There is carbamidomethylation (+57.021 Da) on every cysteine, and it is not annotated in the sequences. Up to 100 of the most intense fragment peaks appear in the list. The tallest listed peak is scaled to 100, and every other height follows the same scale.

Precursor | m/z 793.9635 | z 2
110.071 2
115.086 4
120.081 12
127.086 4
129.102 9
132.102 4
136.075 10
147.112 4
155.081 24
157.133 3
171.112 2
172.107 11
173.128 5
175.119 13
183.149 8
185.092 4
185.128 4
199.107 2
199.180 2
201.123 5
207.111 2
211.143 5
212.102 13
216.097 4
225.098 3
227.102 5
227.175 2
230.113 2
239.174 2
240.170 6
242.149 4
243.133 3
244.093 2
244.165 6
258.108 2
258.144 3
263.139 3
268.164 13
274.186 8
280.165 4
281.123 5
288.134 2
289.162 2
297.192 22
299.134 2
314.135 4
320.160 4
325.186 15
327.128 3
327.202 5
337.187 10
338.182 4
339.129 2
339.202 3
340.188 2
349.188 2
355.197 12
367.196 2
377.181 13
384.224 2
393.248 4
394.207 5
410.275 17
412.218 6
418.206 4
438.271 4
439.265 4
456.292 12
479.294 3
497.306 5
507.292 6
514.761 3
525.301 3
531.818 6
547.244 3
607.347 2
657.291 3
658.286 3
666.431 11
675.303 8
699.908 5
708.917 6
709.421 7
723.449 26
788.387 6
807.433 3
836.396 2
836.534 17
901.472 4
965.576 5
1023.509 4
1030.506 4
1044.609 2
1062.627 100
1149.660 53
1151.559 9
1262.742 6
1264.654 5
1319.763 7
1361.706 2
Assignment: LGPGLSPELGPLPALR
Match probability: 99%
Chemical formula: C73H123N19O20
Precursor error: -4.2 ppm
Taxon: Homo sapiens
Explained peaks: [(127.086, "int GP-CO"), (155.081, "int GP"), (157.133, "int AL-CO"), (171.112, "b2"), (173.128, "int LS-CO"), (175.119, "y1"), (183.149, "int PL-CO"), (185.092, "int SP"), (185.128, "int AL"), (199.107, "int PE-CO"), (201.123, "int LS"), (211.143, "int PL"), (212.102, "int GPG"), (227.102, "int PE"), (240.170, "a3"), (243.133, "int EL"), (258.144, "int GLS"), (268.164, "b3"), (297.192, "a4"), (314.135, "int SPE"), (325.186, "b4"), (340.188, "int PEL"), (355.197, "int PGLS"), (410.275, "a5"), (438.271, "b5"), (439.265, "y4-NH3"), (456.292, "y4"), (497.306, "a6"), (507.292, "b6-H2O"), (525.301, "b6"), (531.818, "y10++"), (607.347, "int PELGPL"), (666.431, "y6"), (699.908, "y14-H2O++"), (708.917, "y14++"), (709.421, "y14++ 13C"), (723.449, "y7"), (836.534, "y8"), (965.576, "y9"), (1044.609, "y10-H2O"), (1062.627, "y10"), (1149.660, "y11"), (1262.742, "y12"), (1319.763, "y13")]

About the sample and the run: organism=Homo sapiens. Sample conditions: clinical group: rheumatoid arthritis; material: CD4+ T cells; treatment: tocilizumab; time: 4 months; method: LC-MS/MS Q Exactive. How were the ions fragmented? By HCD.